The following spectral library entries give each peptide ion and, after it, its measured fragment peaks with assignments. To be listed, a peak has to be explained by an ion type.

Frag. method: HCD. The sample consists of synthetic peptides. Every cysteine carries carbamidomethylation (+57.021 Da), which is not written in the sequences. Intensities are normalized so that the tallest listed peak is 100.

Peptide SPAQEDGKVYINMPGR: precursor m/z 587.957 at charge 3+
136.076 24 imm(Y)
141.102 7 internal PA-CO
157.097 37 a2
169.097 8 internal PA
175.119 10 y1
185.092 37 b2
186.123 12 internal GK
200.103 15 internal AQ
238.118 11 b3-H2O
256.129 21 b3
297.155 9 internal PAQ
312.166 13 y3-NH3
329.193 54 y3
384.188 11 b4
456.725 6 b9^2
460.234 30 y4
513.232 8 b5
558.947 25 y15^3
567.806 12 y10^2
574.276 100 y5
625.323 14 y11^2
628.255 6 b6
680.838 10 y12-H2O^2
687.359 58 y6
689.837 15 y12^2
744.863 17 y13-H2O^2
745.362 36 y13-NH3^2
753.870 13 y13^2
789.390 47 y14^2
813.371 14 b8
850.423 89 y7
912.441 10 b9
949.492 44 y8
Confidence in the match: confident

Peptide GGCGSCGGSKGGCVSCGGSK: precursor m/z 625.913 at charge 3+
115.050 7 b2
129.102 6 y1-H2O
133.043 29 imm(C(cam))
147.112 2 y1
190.064 2 internal GC-CO
216.134 2 y2-H2O
218.060 7 internal GC
234.145 3 y2
247.086 8 a3
275.081 17 b3
287.080 4 internal CGS-H2O
291.167 2 y3
305.091 6 internal CGS
332.101 3 b4
348.189 6 y4
401.121 3 b5-H2O
419.133 5 b5
508.220 6 y5
548.747 5 y11^2
587.898 23 y18^3
592.268 2 y12^2
595.250 20 y6
620.777 9 y13^2
640.277 2 y14-H2O^2
649.285 42 y14^2
694.323 8 y7
720.294 3 y15-H2O^2
720.796 5 y15-NH3^2
729.302 44 y15^2
763.813 3 y16-H2O^2
772.816 33 y16^2
792.324 10 y17-H2O^2
801.328 100 y17^2
854.349 3 y8
872.833 2 y18-NH3^2
881.338 10 y18^2
911.378 4 y9
950.387 2 y10-H2O
968.394 17 y10
1096.490 3 y11
1297.552 2 y14
Confidence in the match: confident

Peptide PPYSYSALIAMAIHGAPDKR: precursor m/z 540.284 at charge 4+
110.072 23 imm(H)
136.076 11 imm(Y)
157.134 9 internal AL-CO
175.091 9 internal AM-CO
175.119 18 y1
185.129 8 internal AL
195.088 4 internal HG
199.181 10 internal LI-CO
203.085 13 internal AM
227.176 5 internal LI
251.149 5 internal IH
266.125 6 internal HGA
274.122 19 internal AMA
303.214 100 y2
316.170 9 internal IAM
330.184 5 a3
358.176 11 b3
387.207 10 internal IAMA
390.710 34 y7^2
427.196 5 b4-H2O
445.209 11 b4
447.256 5 y8^2
482.771 11 y9^2
515.295 11 y4
548.292 17 y10^2
580.276 6 a5
583.810 39 y11^2
586.338 7 y5
590.264 5 b5-H2O
608.266 8 b5
640.351 22 y12^2
643.354 50 y6
677.293 21 b6-H2O
695.304 15 b6
738.344 18 a7
748.330 18 b7-H2O
766.342 43 b7
780.412 44 y7
851.432 14 a8
879.425 30 b8
893.499 8 y8
964.536 7 y9
Confidence in the match: confident

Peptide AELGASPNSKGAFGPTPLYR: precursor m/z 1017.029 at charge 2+
173.092 10 a2
175.119 21 y1
201.087 28 b2
212.102 11 internal PN
242.148 6 internal LGA
299.136 13 internal SPN
314.171 8 b3
338.183 10 y2
353.181 9 b4-H2O
371.193 15 b4
414.234 12 a5
427.230 28 internal PNSK
442.228 14 b5
511.250 12 b6-H2O
529.263 14 b6
531.291 9 y4-NH3
548.321 35 y4
603.833 7 y11^2
743.899 6 y14-H2O^2
744.391 9 y14-NH3^2
746.422 22 y6
752.900 73 y14^2
787.413 8 y15-H2O^2
787.905 7 y15-NH3^2
796.418 38 y15^2
796.917 42 y15^2 M+1
803.443 60 y7
831.937 6 y16^2
860.444 27 y17^2
907.987 6 y18-H2O^2
916.988 45 y18^2
950.510 41 y8
1008.022 29 precursor-H2O^2
1008.523 41 precursor-NH3^2
1021.542 18 y9
1078.569 100 y10
1083.543 8 b12
1206.672 25 y11
1230.609 9 b13
1293.686 20 y12
1407.741 11 y13
1487.776 9 y14-NH3
1504.796 81 y14
1591.832 25 y15
Confidence in the match: confident

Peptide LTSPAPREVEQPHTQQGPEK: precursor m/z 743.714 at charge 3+
110.071 20 imm(H)
129.102 59 y1-H2O
130.086 39 y1-NH3
147.113 65 y1
187.144 80 a2
197.128 98 b2-H2O
207.124 23 internal PH-CO
215.139 39 b2
227.102 28 internal PE
235.119 41 internal PH
256.129 16 internal SPA
284.160 38 b3-H2O
373.209 50 y3
430.231 64 y4
462.728 18 y8^2
502.251 16 y9-H2O^2
511.253 30 y9^2
540.275 19 y5-H2O
541.266 34 y5-NH3
558.289 28 y5
592.287 19 internal PHTQQ
643.327 37 y17^3
669.319 20 y6-NH3
686.343 28 y6
769.380 18 y7-H2O
787.396 100 y7
880.444 21 y15^2
891.935 19 b16-NH3^2
924.462 32 y8
928.966 18 b17^2
955.973 27 y17-NH3^2
956.471 35 y17-NH3^2 M+1
964.489 65 y17^2
998.990 17 y18-H2O^2
999.492 27 y18-NH3^2
1008.002 62 y18^2
1021.506 66 y9
1049.519 20 y19-H2O^2
1058.536 47 y19^2
1080.570 76 b10
1180.640 22 a11
1208.634 82 b11
Confidence in the match: confident